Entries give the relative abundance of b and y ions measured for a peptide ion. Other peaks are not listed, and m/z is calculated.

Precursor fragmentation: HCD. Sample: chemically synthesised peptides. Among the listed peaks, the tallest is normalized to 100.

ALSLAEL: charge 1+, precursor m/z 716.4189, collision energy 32
    185.128[35%] [b2]
    261.145[7%] [y2]
    272.160[100%] [b3]
    332.182[9%] [y3]
    385.245[19%] [b4]
    456.282[20%] [b5]
    532.298[4%] [y5]
    585.324[5%] [b6]

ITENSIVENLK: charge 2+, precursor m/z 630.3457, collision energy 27
    147.113[12%] [y1]
    215.139[88%] [b2]
    260.197[8%] [y2]
    344.182[6%] [b3]
    358.221[1%] [y6²⁺]
    374.240[25%] [y3]
    458.225[9%] [b4]
    458.759[3%] [y8²⁺]
    503.282[52%] [y4]
    523.280[8%] [y9²⁺]
    545.257[15%] [b5]
    573.804[23%] [y10²⁺]
    602.351[100%] [y5]
    658.341[4%] [b6]
    715.435[44%] [y6]
    757.409[2%] [b7]
    802.467[48%] [y7]
    886.452[2%] [b8]
    916.510[69%] [y8]
    1000.495[2%] [b9]
    1045.552[97%] [y9]
    1113.579[1%] [b10]
    1146.600[49%] [y10]

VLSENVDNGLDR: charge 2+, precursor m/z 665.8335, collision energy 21
    175.119[9%] [y1]
    213.160[100%] [b2]
    290.146[13%] [y2]
    300.192[19%] [b3]
    403.230[3%] [y3]
    429.234[13%] [b4]
    451.720[5%] [y8²⁺]
    460.251[12%] [y4]
    516.241[3%] [y9²⁺]
    543.277[13%] [b5]
    559.757[91%] [y10²⁺]
    574.294[18%] [y5]
    616.299[31%] [y11²⁺]
    642.346[23%] [b6]
    689.321[83%] [y6]
    757.373[6%] [b7]
    788.390[20%] [y7]
    871.416[2%] [b8]
    902.433[31%] [y8]
    1031.475[14%] [y9]
    1041.521[2%] [b10]
    1118.507[89%] [y10]
    1156.548[2%] [b11]
    1231.591[2%] [y11]

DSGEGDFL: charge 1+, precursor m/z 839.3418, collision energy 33
    203.066[47%] [b2]
    260.088[59%] [b3]
    279.170[85%] [y2]
    389.130[85%] [b4]
    446.152[76%] [b5]
    561.179[100%] [b6]
    708.247[21%] [b7]

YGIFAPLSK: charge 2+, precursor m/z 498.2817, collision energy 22
    147.113[2%] [y1]
    221.092[35%] [b2]
    234.145[4%] [y2]
    334.176[37%] [b3]
    388.239[34%] [y7²⁺]
    444.282[21%] [y4]
    481.245[5%] [b4]
    515.319[35%] [y5]
    552.282[4%] [b5]
    662.387[100%] [y6]
    775.471[16%] [y7]
    832.493[26%] [y8]

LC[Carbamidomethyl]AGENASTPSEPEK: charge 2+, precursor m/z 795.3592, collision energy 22
    147.113[5%] [y1]
    274.122[61%] [b2]
    276.155[1%] [y2]
    345.159[24%] [b3]
    373.208[69%] [y3]
    402.181[7%] [b4]
    502.251[5%] [y4]
    531.223[18%] [b5]
    589.283[3%] [y5]
    645.266[12%] [b6]
    658.802[15%] [y13²⁺]
    686.336[100%] [y6]
    716.303[23%] [b7]
    738.817[33%] [y14²⁺]
    787.383[33%] [y7]
    803.335[9%] [b8]
    874.415[52%] [y8]
    904.383[27%] [b9]
    945.452[25%] [y9]
    1059.495[38%] [y10]
    1088.468[2%] [b11]
    1188.538[9%] [y11]
    1217.510[23%] [b12]
    1245.559[34%] [y12]
    1316.596[67%] [y13]
    1443.606[3%] [b14]

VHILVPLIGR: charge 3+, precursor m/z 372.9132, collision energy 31
    173.116[1%] [y3²⁺]
    175.119[30%] [y1]
    232.140[29%] [y2]
    237.135[74%] [b2]
    278.184[21%] [y5²⁺]
    345.224[99%] [y3]
    350.219[100%] [b3]
    458.309[58%] [y4]
    463.303[53%] [b4]
    555.361[54%] [y5]
    562.371[38%] [b5]
    659.424[2%] [b6]

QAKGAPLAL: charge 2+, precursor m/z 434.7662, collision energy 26
    132.102[91%] [y1]
    200.103[3%] [b2]
    203.139[100%] [y2]
    277.158[41%] [b6²⁺]
    316.223[1%] [y3]
    328.198[3%] [b3]
    333.700[26%] [b7²⁺]
    369.219[26%] [b8²⁺]
    385.219[1%] [b4]
    413.276[9%] [y4]
    456.257[22%] [b5]
    553.309[5%] [b6]
    666.393[91%] [b7]
    669.429[4%] [y7]
    737.430[53%] [b8]
    740.466[2%] [y8]

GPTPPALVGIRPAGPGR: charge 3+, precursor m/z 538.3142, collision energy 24
    155.081[9%] [b2]
    256.129[18%] [b3]
    440.759[2%] [y9²⁺]
    490.293[3%] [y10²⁺]
    546.835[2%] [y11²⁺]
    582.354[5%] [y12²⁺]
    630.880[48%] [y13²⁺]
    679.407[100%] [y14²⁺]
    729.931[29%] [y15²⁺]

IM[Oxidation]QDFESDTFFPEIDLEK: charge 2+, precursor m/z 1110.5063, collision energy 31
    147.113[6%] [y1]
    261.127[31%] [b2]
    276.155[6%] [y2]
    389.185[9%] [b3]
    389.239[12%] [y3]
    504.212[8%] [b4]
    504.266[22%] [y4]
    569.295[2%] [y9²⁺]
    617.350[16%] [y5]
    651.281[5%] [b5]
    746.393[4%] [y6]
    780.323[5%] [b6]
    843.446[100%] [y7]
    982.382[2%] [b8]
    990.514[31%] [y8]
    1083.430[2%] [b9]
    1137.583[13%] [y9]
    1230.498[2%] [b10]
    1238.630[11%] [y10]
    1353.657[9%] [y11]
    1377.567[1%] [b11]
    1440.689[18%] [y12]
    1569.732[9%] [y13]
    1716.800[6%] [y14]
    1831.827[4%] [y15]
    1959.886[1%] [y16]

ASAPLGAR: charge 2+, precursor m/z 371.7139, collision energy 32
    159.076[14%] [b2]
    175.119[15%] [y1]
    246.156[2%] [y2]
    257.161[62%] [y5²⁺]
    292.679[2%] [y6²⁺]
    303.178[45%] [y3]
    416.262[56%] [y4]
    513.314[100%] [y5]
    584.352[26%] [y6]
    671.383[14%] [y7]

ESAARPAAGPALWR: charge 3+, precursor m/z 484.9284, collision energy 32
    175.119[24%] [y1]
    217.082[4%] [b2]
    321.690[81%] [y5²⁺]
    350.200[9%] [y6²⁺]
    361.198[32%] [y2]
    469.764[3%] [y9²⁺]
    474.282[60%] [y3]
    515.257[1%] [b5]
    545.319[100%] [y4]
    547.815[18%] [y10²⁺]
    583.333[36%] [y11²⁺]
    618.852[78%] [y12²⁺]
    642.372[57%] [y5]
    662.368[42%] [y13²⁺]
    683.347[3%] [b7]
    699.394[35%] [y6]
    754.384[3%] [b8]
    770.431[22%] [y7]
    811.406[7%] [b9]
    841.468[4%] [y8]
    938.521[11%] [y9]

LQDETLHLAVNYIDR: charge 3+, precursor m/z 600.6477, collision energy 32
    175.119[35%] [y1]
    242.150[36%] [b2]
    290.146[11%] [y2]
    357.177[7%] [b3]
    403.230[12%] [y3]
    419.209[8%] [b7²⁺]
    511.269[4%] [b9²⁺]
    550.796[47%] [y9²⁺]
    566.293[12%] [y4]
    607.338[5%] [y10²⁺]
    657.862[8%] [y11²⁺]
    680.336[39%] [y5]
    722.383[16%] [y12²⁺]
    779.405[44%] [y6]
    779.897[98%] [y13²⁺]
    837.410[6%] [b7]
    843.926[27%] [y14²⁺]
    850.442[100%] [y7]
    963.526[81%] [y8]
    1021.531[5%] [b9]
    1100.585[51%] [y9]
    1213.669[8%] [y10]

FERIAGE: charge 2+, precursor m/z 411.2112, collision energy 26
    148.060[35%] [y1]
    205.082[48%] [y2]
    273.655[2%] [b4²⁺]
    276.119[7%] [y3]
    277.118[9%] [b2]
    309.174[2%] [b5²⁺]
    337.685[3%] [b6²⁺]
    389.203[1%] [y4]
    433.219[17%] [b3]
    545.304[53%] [y5]
    546.303[30%] [b4]
    617.341[68%] [b5]
    674.362[100%] [b6]